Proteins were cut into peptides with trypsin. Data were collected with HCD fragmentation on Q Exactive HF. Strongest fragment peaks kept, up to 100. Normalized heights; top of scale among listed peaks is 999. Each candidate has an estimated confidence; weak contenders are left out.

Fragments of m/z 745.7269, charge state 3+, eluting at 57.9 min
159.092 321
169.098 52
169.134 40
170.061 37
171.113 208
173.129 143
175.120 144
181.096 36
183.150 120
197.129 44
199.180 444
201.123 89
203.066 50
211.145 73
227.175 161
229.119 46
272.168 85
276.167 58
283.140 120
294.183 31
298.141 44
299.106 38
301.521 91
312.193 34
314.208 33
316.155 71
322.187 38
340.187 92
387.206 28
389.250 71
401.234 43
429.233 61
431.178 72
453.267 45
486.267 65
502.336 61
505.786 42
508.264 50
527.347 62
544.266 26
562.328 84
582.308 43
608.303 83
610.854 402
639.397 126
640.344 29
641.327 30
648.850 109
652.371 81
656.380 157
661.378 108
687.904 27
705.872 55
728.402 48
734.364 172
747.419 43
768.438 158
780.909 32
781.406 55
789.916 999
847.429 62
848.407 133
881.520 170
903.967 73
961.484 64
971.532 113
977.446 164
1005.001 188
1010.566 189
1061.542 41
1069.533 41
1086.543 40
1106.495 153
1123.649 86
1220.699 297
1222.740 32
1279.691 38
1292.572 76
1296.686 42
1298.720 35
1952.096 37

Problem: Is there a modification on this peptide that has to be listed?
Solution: No, nothing to report.

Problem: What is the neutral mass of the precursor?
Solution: First m/z − 1.00728, then × 3: 2234.159 Da.

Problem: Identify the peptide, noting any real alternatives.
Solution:
* ILSDLDPANPLDSLDEVRPR [0.99]

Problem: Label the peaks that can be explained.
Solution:
m/z 175.120: y1
m/z 199.180: a2
m/z 227.175: b2
m/z 272.168: y2
m/z 283.140: internal PAN
m/z 314.208: b3
m/z 429.233: b4
m/z 431.178: internal SDLD
m/z 486.267: y8^2
m/z 527.347: y4
m/z 608.303: internal PANPLD
m/z 640.344: y11-17^2
m/z 641.327: y17^3
m/z 648.850: y11^2
m/z 656.380: y5
m/z 705.872: y12^2
m/z 780.909: y14-18^2
m/z 781.406: y14-17^2
m/z 789.916: y14^2
m/z 847.429: y15^2
m/z 903.967: y16^2
m/z 961.484: y17^2
m/z 971.532: y8
m/z 1005.001: y18^2
m/z 1061.542: y19^2
m/z 1069.533: y9-17
m/z 1086.543: y9
m/z 1296.686: y11